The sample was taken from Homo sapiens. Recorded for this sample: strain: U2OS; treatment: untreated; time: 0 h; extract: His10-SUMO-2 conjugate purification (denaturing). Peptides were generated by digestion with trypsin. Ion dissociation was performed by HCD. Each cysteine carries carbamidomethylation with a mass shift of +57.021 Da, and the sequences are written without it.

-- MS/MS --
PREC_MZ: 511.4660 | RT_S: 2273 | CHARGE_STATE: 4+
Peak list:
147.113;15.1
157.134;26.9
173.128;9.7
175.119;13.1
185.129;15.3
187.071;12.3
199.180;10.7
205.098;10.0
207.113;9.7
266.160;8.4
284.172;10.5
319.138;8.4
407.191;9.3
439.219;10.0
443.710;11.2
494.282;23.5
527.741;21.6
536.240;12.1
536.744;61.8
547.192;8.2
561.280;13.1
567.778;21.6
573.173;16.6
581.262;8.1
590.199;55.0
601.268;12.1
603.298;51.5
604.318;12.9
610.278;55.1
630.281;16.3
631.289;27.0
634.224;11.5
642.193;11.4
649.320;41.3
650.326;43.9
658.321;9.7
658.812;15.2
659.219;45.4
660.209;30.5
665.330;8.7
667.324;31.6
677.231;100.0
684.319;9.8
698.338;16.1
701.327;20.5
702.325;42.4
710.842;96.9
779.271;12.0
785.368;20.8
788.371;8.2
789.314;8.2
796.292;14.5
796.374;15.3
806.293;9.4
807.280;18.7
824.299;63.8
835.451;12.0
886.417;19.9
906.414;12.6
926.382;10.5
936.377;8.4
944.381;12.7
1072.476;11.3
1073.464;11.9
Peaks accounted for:
y1 +K	147.113
y2 +H	284.172
y4 +NY	561.280
y5 +H	698.338
y6 +S	785.368
y7 +T	886.417
y7(2+)	443.710
y9 +GE	1072.476
y9(2+)	536.744
y10(2+) +F	610.278
y10(3+)	407.191
b4	590.199
b5 +S	677.231
b6 +F	824.299
y2-H2O	266.160
y9-H2O(2+)	527.741
y10-H2O(2+)	601.268
b4-NH3	573.173
b5-H2O	659.219
b5-NH3	660.209
b6-H2O	806.293
b6-NH3	807.280
int GE	187.071
int FG	205.098
Top hit: (+43.01)-CRDDSFFGETSHNYHK
ID confidence: 0.99
Alternatives: -
Modified residues: carbamylation on the N-terminus
Calculated monoisotopic mass: 2041.8337 Da
Precursor mass error: +0.6 ppm
Backbone bonds with an ion: 10 of 15
Protein: Matrin-3 (MATR3, P43243)
Species: Homo sapiens
Measured neutral mass: 2041.835 Da
Order taken from the database: C1-D4, G8-E9, N13-Y14